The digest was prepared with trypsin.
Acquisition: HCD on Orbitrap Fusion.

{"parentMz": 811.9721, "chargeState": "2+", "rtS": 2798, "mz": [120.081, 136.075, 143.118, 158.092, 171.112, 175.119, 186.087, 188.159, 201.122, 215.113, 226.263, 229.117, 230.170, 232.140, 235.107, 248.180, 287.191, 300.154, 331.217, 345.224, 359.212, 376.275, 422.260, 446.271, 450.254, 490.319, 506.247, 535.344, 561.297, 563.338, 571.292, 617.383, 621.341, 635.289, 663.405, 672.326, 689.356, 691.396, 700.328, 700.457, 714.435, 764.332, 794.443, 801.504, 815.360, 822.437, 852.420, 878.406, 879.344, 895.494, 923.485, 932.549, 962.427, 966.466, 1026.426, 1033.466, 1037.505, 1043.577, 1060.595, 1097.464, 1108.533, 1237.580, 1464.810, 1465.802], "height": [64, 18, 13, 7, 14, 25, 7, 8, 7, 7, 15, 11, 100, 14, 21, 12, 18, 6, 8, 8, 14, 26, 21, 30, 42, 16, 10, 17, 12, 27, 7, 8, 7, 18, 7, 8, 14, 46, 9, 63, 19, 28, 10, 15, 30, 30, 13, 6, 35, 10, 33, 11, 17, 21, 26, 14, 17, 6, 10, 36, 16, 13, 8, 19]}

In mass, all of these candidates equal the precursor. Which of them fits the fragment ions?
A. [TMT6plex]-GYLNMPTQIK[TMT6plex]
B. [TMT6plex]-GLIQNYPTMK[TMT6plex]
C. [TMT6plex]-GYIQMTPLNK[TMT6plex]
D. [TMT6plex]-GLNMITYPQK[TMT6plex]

Answer: C

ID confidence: 99%
Peak annotations: 136.075: imm. Y; 230.170: tag ion; 287.191: b1; 376.275: y1; 422.260: a2; 450.254: b2; 490.319: y2; 535.344: a3; 563.338: b3; 663.405: a4; 691.396: b4; 700.457: y4; 794.443: a5; 801.504: y5; 822.437: b5; 895.494: a6; 923.485: b6; 932.549: y6; 1043.577: y7-17; 1060.595: y7